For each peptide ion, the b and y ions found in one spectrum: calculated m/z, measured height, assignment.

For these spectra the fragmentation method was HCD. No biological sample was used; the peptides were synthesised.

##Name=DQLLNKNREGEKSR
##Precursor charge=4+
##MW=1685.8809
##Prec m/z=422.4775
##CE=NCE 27
m/z, Height, annotation
175.119, 0.01, y1
195.627, 0.01, y3(2+)
244.093, 0.20, b2
262.151, 0.04, y2
288.659, 0.05, y5(2+)
325.837, 0.01, y8(3+)
357.177, 0.02, b3
368.535, 0.02, y9(3+)
390.207, 0.02, b10(3+)
390.246, 0.01, y3
406.550, 0.15, y10(3+)
413.725, 0.30, b7(2+)
433.221, 0.01, b11(3+)
444.244, 0.39, y11(3+)
470.261, 0.01, b4
481.939, 1.00, y12(3+)
488.252, 0.09, y8(2+)
519.289, 0.20, y4
524.625, 0.02, y13(3+)
552.299, 0.06, y9(2+)
609.321, 0.18, y10(2+)
665.863, 0.04, y11(2+)

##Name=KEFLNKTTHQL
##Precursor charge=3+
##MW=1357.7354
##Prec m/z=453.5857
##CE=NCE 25
m/z, Height, annotation
132.102, 0.09, y1
258.145, 0.06, b2
260.160, 0.22, y2
300.161, 0.16, y5(2+)
364.208, 0.12, y6(2+)
397.219, 0.12, y3
405.213, 0.12, b3
421.230, 0.09, y7(2+)
431.245, 0.06, b7(2+)
477.772, 0.06, y8(2+)
498.267, 0.25, y4
518.297, 0.19, b4
550.298, 1.00, b9(2+)
551.306, 0.56, y9(2+)
599.315, 0.56, y5
614.328, 0.25, b10(2+)
615.828, 0.66, y10(2+)
632.340, 0.06, b5
727.410, 0.09, y6
760.435, 0.09, b6
841.453, 0.06, y7

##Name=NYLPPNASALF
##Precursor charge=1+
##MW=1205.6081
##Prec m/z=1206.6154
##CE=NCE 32
m/z, Height, annotation
278.114, 0.05, b2
391.198, 0.05, b3
488.250, 0.01, b4
719.372, 0.06, y7
770.383, 0.02, b7
816.425, 1.00, y8
928.452, 0.03, b9
929.509, 0.03, y9
1041.536, 0.01, b10

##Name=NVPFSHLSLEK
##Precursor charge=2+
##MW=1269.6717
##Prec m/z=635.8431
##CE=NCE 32
m/z, Height, annotation
147.113, 0.07, y1
214.119, 0.14, b2
276.155, 0.03, y2
311.171, 0.01, b3
389.239, 0.01, y3
407.227, 0.03, y7(2+)
476.271, 0.07, y4
480.761, 0.05, y8(2+)
529.287, 1.00, y9(2+)
578.822, 0.02, y10(2+)
589.356, 0.06, y5
726.414, 0.07, y6
795.415, 0.01, b7
813.446, 0.19, y7
960.515, 0.10, y8
1057.568, 0.59, y9

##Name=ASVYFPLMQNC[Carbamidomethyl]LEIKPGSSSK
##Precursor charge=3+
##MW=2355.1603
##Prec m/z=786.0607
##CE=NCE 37
m/z, Height, annotation
147.113, 0.11, y1
159.076, 0.10, b2
234.145, 0.06, y2
258.145, 0.24, b3
321.177, 0.07, y3
408.209, 0.05, y4
421.208, 0.04, b4
465.230, 0.07, y5
562.283, 1.00, y6
568.277, 0.02, b5
660.335, 0.03, y12(2+)
690.378, 0.30, y7
724.364, 0.02, y13(2+)
789.884, 0.07, y14(2+)
803.462, 0.11, y8
846.426, 0.03, y15(2+)
894.953, 0.15, y16(2+)
932.505, 0.11, y9
968.487, 0.05, y17(2+)
1045.589, 0.09, y10
1205.620, 0.07, y11
1319.662, 0.10, y12
1447.721, 0.03, y13
1578.761, 0.04, y14

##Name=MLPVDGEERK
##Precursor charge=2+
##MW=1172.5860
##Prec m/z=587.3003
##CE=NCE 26
m/z, Height, annotation
245.132, 0.07, b2
465.238, 1.00, y8(2+)
521.780, 0.04, y9(2+)
618.321, 0.04, y5
733.348, 0.07, y6
832.416, 0.02, y7
929.469, 0.23, y8

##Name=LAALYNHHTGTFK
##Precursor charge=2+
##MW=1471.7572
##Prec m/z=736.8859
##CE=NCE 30
m/z, Height, annotation
147.113, 0.13, y1
185.128, 0.58, b2
256.166, 1.00, b3
294.181, 0.17, y2
369.250, 0.13, b4
452.250, 0.16, y4
552.765, 0.16, y9(2+)
553.298, 0.30, y5
590.299, 0.05, b11(2+)
609.307, 0.33, y10(2+)
644.825, 0.74, y11(2+)
663.833, 0.06, b12(2+)
680.344, 0.39, y12(2+)
690.357, 0.33, y6
783.415, 0.05, b7
827.416, 0.31, y7
920.474, 0.06, b8
941.459, 0.40, y8
1104.522, 0.70, y9
1217.606, 0.07, y10
1288.643, 0.18, y11

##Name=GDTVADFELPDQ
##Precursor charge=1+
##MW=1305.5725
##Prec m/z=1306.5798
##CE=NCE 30
m/z, Height, annotation
147.076, 0.14, y1
262.103, 0.17, y2
274.103, 0.40, b3
359.156, 1.00, y3
373.172, 0.16, b4
444.209, 0.25, b5
472.240, 0.45, y4
559.236, 0.36, b6
706.304, 0.16, b7
835.347, 0.49, b8
948.431, 0.14, b9

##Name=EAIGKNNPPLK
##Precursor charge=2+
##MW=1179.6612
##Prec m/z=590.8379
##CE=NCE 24
m/z, Height, annotation
147.113, 0.16, y1
201.087, 0.38, b2
260.197, 0.04, y2
314.171, 0.14, b3
357.250, 0.11, y3
371.193, 0.04, b4
405.745, 0.02, y7(2+)
412.717, 0.03, b8(2+)
434.256, 0.31, y8(2+)
454.302, 0.47, y4
461.243, 0.04, b9(2+)
490.798, 1.00, y9(2+)
499.287, 0.03, b5
517.785, 0.02, b10(2+)
526.317, 0.42, y10(2+)
568.345, 0.10, y5
613.330, 0.03, b6
682.388, 0.36, y6
727.373, 0.26, b7
810.483, 0.17, y7
824.426, 0.05, b8
867.505, 0.99, y8
980.589, 0.19, y9
1034.563, 0.13, b10